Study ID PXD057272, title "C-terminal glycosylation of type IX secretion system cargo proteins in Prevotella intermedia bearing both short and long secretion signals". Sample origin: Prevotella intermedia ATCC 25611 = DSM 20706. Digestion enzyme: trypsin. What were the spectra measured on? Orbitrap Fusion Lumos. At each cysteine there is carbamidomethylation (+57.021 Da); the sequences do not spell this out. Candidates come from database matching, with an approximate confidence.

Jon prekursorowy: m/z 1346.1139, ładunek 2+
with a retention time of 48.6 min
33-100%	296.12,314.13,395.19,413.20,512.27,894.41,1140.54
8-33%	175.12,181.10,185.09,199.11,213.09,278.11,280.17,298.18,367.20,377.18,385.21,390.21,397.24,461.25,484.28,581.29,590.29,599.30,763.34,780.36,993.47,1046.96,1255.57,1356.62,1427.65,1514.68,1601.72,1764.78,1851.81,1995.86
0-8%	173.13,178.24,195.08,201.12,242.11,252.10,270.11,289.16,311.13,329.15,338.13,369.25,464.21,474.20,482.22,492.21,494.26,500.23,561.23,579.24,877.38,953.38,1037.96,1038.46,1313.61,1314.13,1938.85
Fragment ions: y1+ +R 175.12 | y2+ +N 289.16 | y3+ +T 390.21 | y4+ +A 461.25 | y5+ +E 590.29 | y6+ +W(+3.99) 780.36 | y7+ +N 894.41 | y8+ +V 993.47 | y9+ +F 1140.54 | y10+ +D 1255.57 | y11+ +T 1356.62 | y12+ +A 1427.65 | y13+ +S 1514.68 | y14+ +S 1601.72 | y15+ +Y 1764.78 | y16+ +S 1851.81 | y17+ +S 1938.85 | y18+ +G 1995.86 | y19++ +P 1046.96 | b2+ +DP 213.09 | b3+ +T 314.13 | b4+ +V 413.20 | b5+ +V 512.27 | b6+ +S 599.30 | y6-NH3+ 763.34 | y7-NH3+ 877.38 | y19-H2O++ 1037.96 | y19-NH3++ 1038.46 | b2-H2O+ 195.08 | b3-H2O+ 296.12 | b4-H2O+ 395.19 | b5-H2O+ 494.26 | b6-H2O+ 581.29 | a2+ 185.09 | a4+ 385.21 | a5+ 484.28 | TV-CO internal 173.13 | PT-H2O internal 181.10 | PT internal 199.11 | TV internal 201.12 | SPG internal 242.11 | PTV-H2O internal 280.17 | PTV internal 298.18 | SPGS internal 329.15 | SSY internal 338.13 | PTVV internal 397.24 | W(+3.99)EAT internal 492.21 | PGSSYS internal 579.24
Sequences that fit:
1. DPTVVSPGSSYSSATDFVNW(+3.99)EATNR, 90%
PTMs: oxidation to kynurenine on W20
Chemical formula: C115H171N31O44